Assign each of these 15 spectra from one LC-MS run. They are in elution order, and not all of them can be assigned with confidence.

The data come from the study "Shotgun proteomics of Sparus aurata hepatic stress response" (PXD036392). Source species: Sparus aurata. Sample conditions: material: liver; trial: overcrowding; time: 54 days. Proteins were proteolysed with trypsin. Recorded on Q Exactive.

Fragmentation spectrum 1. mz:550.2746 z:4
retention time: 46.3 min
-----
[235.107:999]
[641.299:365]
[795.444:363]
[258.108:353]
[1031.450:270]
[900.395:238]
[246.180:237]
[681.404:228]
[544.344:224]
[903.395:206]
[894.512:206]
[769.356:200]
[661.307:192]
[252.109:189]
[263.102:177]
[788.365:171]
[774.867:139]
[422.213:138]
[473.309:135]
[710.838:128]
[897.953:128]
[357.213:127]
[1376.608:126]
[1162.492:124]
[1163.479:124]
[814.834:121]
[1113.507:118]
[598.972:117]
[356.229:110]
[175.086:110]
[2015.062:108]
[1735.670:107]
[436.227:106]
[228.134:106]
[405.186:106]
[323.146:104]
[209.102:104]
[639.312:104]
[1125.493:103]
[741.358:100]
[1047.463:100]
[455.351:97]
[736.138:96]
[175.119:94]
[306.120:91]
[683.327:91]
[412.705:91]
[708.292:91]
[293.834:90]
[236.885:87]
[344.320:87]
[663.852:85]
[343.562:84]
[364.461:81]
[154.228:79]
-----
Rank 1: AADFSGRPQDQMVNHAVQVK, 90%
Molecular formula: C93H148N30O30S
Backbone bonds with an ion: 7 of 19
Organism: Sparus aurata
Identified fragments: 246.18 y2 | 473.31 y4 | 544.34 y5 | 681.40 y6 | 795.44 y7 | 894.51 y8 | 258.11 b3 | 356.23 y3-H2O | 357.21 y3-NH3 | 323.15 internal-NHA | 422.21 internal-VNHA | 436.23 internal-HAVQ

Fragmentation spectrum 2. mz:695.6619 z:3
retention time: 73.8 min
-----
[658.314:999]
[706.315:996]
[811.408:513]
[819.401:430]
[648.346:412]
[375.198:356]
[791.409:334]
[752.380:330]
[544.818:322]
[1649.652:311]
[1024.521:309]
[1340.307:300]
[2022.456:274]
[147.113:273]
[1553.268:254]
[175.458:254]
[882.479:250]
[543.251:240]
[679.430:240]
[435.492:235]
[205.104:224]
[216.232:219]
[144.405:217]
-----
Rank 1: DRAEAYIQEEQYEEAIK, 90%
Molecular formula: C90H137N23O34
Backbone bonds with an ion: 5 of 16
Organism: Sparus aurata
Identified fragments: 147.11 y1 | 752.38 y6 | 543.25 b5 | 706.32 b6 | 819.40 b7 | 791.41 a7

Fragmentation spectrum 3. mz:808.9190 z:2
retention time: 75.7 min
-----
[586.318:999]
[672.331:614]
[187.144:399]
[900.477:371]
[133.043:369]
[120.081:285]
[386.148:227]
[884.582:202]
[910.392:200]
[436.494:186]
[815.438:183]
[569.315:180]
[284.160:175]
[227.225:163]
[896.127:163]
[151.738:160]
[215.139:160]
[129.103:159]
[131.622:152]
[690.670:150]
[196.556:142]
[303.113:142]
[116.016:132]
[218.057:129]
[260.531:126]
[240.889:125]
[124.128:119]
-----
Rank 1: TLC[Carbamidomethyl]AATVNSLPGGIDK, 60%
Identified fragments: 586.32 y6 | 900.48 y9 | 215.14 b2 | 129.10 y1-H2O | 187.14 a2 | 303.11 internal-C[Carbamidomethyl]AA | 133.04 immonium C(cam)

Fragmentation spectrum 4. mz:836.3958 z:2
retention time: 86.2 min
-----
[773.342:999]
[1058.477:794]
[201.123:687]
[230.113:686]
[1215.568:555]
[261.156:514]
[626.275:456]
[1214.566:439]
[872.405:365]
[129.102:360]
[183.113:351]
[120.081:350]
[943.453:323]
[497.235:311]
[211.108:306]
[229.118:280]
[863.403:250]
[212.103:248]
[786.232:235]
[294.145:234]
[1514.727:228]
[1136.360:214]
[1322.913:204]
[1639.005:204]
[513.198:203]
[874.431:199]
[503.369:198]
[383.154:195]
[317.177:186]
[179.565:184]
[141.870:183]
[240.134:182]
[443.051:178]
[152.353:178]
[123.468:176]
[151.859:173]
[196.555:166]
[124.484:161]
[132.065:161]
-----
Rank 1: EVTQGVDAVFSYDNK, 99%
Molecular formula: C73H110N18O27
Backbone bonds with an ion: 8 of 14
Organism: Sparus aurata
Identified fragments: 261.16 y2 | 626.28 y5 | 773.34 y6 | 872.41 y7 | 943.45 y8 | 1058.48 y9 | 1214.57 y11 | 229.12 b2 | 129.10 y1-H2O | 211.11 b2-H2O | 497.24 b5-H2O | 201.12 a2 | 212.10 internal-TQ-H2O | 230.11 internal-TQ | 513.20 internal-FSYD | 120.08 immonium F | 1215.57 y11 13C

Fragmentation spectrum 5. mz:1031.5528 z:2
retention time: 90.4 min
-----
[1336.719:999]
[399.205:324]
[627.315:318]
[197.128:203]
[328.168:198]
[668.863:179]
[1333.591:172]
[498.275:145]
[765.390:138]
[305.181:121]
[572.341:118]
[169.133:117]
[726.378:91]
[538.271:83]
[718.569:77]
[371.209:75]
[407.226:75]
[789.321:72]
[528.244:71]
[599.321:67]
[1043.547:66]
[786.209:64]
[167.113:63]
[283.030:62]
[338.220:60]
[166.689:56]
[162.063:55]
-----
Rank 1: EVPVMAVPPVGSQQAPAVTGK, 90%
Molecular formula: C91H152N24O28S
Backbone bonds with an ion: 5 of 20
Organism: Sparus aurata
Identified fragments: 305.18 y3 | 572.34 y6 | 1043.55 y11 | 1336.72 y14 | 668.86 y14(2+) | 627.32 b6 | 726.38 b7 | 407.23 b4-H2O | 538.27 b5-H2O | 599.32 a6 | 169.13 internal-VP-CO | 197.13 internal-VP | 328.17 internal-PVM | 399.21 internal-PVMA | 498.28 internal-PVMAV

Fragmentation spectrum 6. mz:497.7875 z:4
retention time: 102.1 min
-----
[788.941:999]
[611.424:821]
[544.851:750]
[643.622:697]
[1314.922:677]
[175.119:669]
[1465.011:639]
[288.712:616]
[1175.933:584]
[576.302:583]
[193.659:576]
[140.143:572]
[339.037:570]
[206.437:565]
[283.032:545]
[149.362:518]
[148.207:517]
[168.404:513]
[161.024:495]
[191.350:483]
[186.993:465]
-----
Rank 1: IQGLTEEERAHLLPLLR, 90%
Molecular formula: C88H150N26O26
Backbone bonds with an ion: 4 of 16
Organism: Sparus aurata
Identified fragments: 175.12 y1 | 611.42 y5 | 544.85 y9(2+) | 788.94 y13(2+)

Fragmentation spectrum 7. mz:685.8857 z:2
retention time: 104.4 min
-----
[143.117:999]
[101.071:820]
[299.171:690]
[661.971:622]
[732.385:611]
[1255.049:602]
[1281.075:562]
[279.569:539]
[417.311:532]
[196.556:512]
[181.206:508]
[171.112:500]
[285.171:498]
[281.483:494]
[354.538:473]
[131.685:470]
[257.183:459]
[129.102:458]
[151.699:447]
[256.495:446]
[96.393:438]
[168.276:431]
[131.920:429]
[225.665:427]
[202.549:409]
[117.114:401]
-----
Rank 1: GLQINLSEALQGK, 90%
Molecular formula: C59H103N17O20
Backbone bonds with an ion: 3 of 12
Identified fragments: 732.39 y7 | 171.11 b2 | 299.17 b3 | 129.10 y1-H2O | 143.12 a2 | 101.07 immonium Q

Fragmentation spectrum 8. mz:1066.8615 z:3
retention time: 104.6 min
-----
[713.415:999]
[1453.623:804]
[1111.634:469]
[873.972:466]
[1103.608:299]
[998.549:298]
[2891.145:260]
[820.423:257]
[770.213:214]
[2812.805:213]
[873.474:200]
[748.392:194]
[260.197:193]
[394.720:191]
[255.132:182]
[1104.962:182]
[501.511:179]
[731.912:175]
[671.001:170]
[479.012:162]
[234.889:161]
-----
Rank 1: TGVIDHHNYDVSDPGEHTLIVADPENLLK, 60%
Identified fragments: 260.20 y2 | 713.42 y6 | 998.55 y9 | 1111.63 y10 | 731.91 y13(2+) | 873.47 y16(2+) | 1453.62 b13

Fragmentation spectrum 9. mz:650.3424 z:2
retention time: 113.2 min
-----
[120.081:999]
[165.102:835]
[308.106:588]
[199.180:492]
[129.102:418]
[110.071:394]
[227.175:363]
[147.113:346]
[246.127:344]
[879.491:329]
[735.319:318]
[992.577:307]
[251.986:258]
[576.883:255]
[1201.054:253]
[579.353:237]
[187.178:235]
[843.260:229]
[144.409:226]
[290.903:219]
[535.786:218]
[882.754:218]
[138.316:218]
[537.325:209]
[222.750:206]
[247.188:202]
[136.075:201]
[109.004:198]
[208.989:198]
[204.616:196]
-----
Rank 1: FC[Carbamidomethyl]INSVALTFK, 90%
Molecular formula: C60H94N14O16S
Backbone bonds with an ion: 4 of 10
Organism: Sparus aurata
Identified fragments: 147.11 y1 | 579.35 y5 | 879.49 y8 | 992.58 y9 | 308.11 b2 | 129.10 y1-H2O | 120.08 immonium F

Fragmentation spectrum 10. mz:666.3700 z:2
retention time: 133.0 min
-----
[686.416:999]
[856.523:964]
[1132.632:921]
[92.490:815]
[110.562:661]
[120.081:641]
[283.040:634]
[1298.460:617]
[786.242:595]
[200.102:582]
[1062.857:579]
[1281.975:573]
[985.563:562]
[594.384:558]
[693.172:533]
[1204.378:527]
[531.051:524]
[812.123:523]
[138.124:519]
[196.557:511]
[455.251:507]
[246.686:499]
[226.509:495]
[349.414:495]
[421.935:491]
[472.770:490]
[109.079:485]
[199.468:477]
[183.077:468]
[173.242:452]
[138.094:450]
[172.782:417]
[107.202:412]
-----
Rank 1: AQFEGIVADLIR, 90%
Molecular formula: C60H98N16O18
Backbone bonds with an ion: 4 of 11
Identified fragments: 686.42 y6 | 856.52 y8 | 985.56 y9 | 1132.63 y10 | 200.10 b2 | 183.08 b2-NH3 | 120.08 immonium F

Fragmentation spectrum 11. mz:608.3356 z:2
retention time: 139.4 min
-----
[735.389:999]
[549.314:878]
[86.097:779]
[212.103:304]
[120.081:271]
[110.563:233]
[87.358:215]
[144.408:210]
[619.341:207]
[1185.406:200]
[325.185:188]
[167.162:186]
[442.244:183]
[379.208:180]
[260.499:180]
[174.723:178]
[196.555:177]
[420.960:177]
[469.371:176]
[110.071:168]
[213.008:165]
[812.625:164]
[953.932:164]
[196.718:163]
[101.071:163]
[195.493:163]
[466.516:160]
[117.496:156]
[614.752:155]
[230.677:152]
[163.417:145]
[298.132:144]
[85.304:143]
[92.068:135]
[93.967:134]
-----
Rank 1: VGPNLWGLFGR, 90%
Molecular formula: C58H86N16O13
Backbone bonds with an ion: 3 of 10
Identified fragments: 379.21 y3 | 549.31 y5 | 735.39 y6 | 325.19 internal-PNL | 86.10 immonium L/I | 120.08 immonium F

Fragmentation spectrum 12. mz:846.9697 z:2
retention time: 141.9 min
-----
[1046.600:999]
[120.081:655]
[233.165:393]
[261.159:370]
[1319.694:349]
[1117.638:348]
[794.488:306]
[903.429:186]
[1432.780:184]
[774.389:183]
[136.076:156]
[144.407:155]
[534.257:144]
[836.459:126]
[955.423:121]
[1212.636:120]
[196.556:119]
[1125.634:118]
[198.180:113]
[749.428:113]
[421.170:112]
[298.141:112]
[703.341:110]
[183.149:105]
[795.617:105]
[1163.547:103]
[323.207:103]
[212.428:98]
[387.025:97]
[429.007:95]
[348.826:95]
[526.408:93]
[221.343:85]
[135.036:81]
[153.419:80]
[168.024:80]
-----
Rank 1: FLLSDAPLSLQGYIR, 90%
Molecular formula: C79H125N19O22
Backbone bonds with an ion: 6 of 14
Organism: Sparus aurata
Identified fragments: 749.43 y6 | 836.46 y7 | 1046.60 y9 | 1117.64 y10 | 1319.69 y12 | 1432.78 y13 | 261.16 b2 | 233.17 a2 | 120.08 immonium F | 136.08 immonium Y

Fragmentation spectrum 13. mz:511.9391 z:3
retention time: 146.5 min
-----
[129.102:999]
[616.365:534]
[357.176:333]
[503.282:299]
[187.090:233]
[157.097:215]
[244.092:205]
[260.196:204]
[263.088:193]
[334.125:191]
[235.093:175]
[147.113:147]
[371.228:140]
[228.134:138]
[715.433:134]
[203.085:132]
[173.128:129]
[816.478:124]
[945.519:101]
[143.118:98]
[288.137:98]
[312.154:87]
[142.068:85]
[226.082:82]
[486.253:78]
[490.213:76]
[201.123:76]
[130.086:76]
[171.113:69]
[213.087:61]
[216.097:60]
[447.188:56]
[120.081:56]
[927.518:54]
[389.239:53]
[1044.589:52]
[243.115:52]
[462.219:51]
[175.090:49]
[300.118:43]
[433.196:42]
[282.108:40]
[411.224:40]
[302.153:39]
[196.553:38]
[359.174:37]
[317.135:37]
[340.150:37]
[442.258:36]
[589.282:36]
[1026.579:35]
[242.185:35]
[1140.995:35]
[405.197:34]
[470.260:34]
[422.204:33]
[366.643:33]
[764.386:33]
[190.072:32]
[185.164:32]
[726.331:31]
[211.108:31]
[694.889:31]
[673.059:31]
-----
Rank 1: GVMMAVETVINELK, 99%
Molecular formula: C66H116N16O21S2
Backbone bonds with an ion: 11 of 13
Identified fragments: 147.11 y1 | 260.20 y2 | 389.24 y3 | 503.28 y4 | 616.37 y5 | 715.43 y6 | 816.48 y7 | 945.52 y8 | 1044.59 y9 | 157.10 b2 | 288.14 b3 | 490.21 b5 | 589.28 b6 | 130.09 y1-NH3 | 242.19 y2-H2O | 371.23 y3-H2O | 486.25 y4-NH3 | 927.52 y8-H2O | 1026.58 y9-H2O | 129.10 a2 | 462.22 a5 | 143.12 internal-AV-CO | 171.11 internal-AV | 173.13 internal-TV-CO | 175.09 internal-MA-CO | 201.12 internal-TV | 203.09 internal-MA | 216.10 internal-NE-CO | 226.08 internal-NE-H2O | 228.13 internal-IN | 235.09 internal-MM-CO | 244.09 internal-NE | 263.09 internal-MM | 302.15 internal-MAV | 334.13 internal-MMA | 357.18 internal-INE | 433.20 internal-VMMA | 470.26 internal-INEL

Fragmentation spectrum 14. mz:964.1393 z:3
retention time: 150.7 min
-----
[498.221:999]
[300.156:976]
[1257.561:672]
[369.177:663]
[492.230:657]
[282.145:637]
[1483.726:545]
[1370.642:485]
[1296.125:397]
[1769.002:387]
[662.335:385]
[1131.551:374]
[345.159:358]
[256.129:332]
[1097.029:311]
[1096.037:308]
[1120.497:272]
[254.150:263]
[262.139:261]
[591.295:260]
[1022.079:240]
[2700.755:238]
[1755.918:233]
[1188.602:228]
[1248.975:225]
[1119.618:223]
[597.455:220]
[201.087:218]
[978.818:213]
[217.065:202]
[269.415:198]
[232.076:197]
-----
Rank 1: [Acetyl]-ASVSELAC[Carbamidomethyl]IYSALILHDDEVAVTEDK, 90%
Molecular formula: C125H200N30O46S
Backbone bonds with an ion: 12 of 25
Organism: Sparus aurata
Identified fragments: 262.14 y2 | 492.23 y4 | 591.30 y5 | 662.34 y6 | 1120.50 y10 | 1257.56 y11 | 1370.64 y12 | 1483.73 y13 | 1096.04 y19(2+) | 1131.55 y20(2+) | 1296.13 y23(2+) | 201.09 b2 | 300.16 b3 | 282.15 b3-H2O | 369.18 b4-H2O | 498.22 b5-H2O | 232.08 internal-AC[Carbamidomethyl] | 345.16 internal-LAC[Carbamidomethyl]

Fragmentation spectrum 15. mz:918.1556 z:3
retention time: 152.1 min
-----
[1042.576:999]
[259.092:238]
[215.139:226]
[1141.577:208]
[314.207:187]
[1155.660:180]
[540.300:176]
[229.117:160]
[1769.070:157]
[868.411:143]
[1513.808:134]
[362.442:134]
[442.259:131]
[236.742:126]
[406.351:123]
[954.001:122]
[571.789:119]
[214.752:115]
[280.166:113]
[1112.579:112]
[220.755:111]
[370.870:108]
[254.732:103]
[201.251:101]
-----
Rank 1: TLVAAEELQDAVEEVLPSLLEEQVK, 60%
Identified fragments: 1042.58 y9 | 1155.66 y10 | 215.14 b2 | 314.21 b3 | 1141.58 b11 | 229.12 internal-VE | 259.09 internal-EE | 540.30 internal-PSLLE